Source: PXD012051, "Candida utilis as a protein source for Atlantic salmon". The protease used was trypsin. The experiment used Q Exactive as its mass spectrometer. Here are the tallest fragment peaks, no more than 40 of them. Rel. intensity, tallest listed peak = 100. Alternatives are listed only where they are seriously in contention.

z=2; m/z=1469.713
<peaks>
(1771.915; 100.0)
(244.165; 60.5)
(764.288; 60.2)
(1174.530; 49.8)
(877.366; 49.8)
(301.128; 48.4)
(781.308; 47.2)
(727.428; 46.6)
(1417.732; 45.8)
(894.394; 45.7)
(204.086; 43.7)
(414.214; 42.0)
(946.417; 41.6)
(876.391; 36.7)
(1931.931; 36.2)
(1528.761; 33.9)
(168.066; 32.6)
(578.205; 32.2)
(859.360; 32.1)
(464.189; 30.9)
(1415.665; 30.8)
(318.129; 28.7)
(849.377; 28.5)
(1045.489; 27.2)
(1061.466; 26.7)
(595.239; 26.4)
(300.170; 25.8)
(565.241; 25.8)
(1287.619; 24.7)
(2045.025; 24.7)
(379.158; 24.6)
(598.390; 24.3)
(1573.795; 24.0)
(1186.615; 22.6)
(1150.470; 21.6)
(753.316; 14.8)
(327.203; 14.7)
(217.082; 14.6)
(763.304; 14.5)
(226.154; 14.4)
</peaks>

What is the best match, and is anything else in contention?
TDTYNWLLC(+57.02)PTGVTMTEEVELQLPK (prob. 0.99)

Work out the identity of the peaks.
217.082 → b2
226.154 → y2-H2O
244.165 → y2
300.170 → internal WL
301.128 → internal NW
318.129 → b3
379.158 → internal TYN
414.214 → internal NWL
464.189 → internal YNW
565.241 → internal TYNW
578.205 → b5-NH3
595.239 → b5
598.390 → y5
727.428 → y6
753.316 → a6
763.304 → b6-H2O
764.288 → b6-NH3
781.308 → b6
876.391 → b7-H2O
877.366 → b7-NH3
894.394 → b7
1150.470 → b9-NH3
1417.732 → y12
1573.795 → y14
1771.915 → y16
1931.931 → y17
2045.025 → y18

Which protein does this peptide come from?
Alpha-2-macroglobulin (LOC106580921, A0A1S3NRT6), residues 928 to 952.

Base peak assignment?
m/z 1771.915: y16, the last 16 residues (PTGVTMTEEVELQLPK), charge 1+.

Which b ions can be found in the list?
b2, b3, b5, b6 and b7.

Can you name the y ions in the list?
y2, y5, y6, y12, y14, y16, y17 and y18.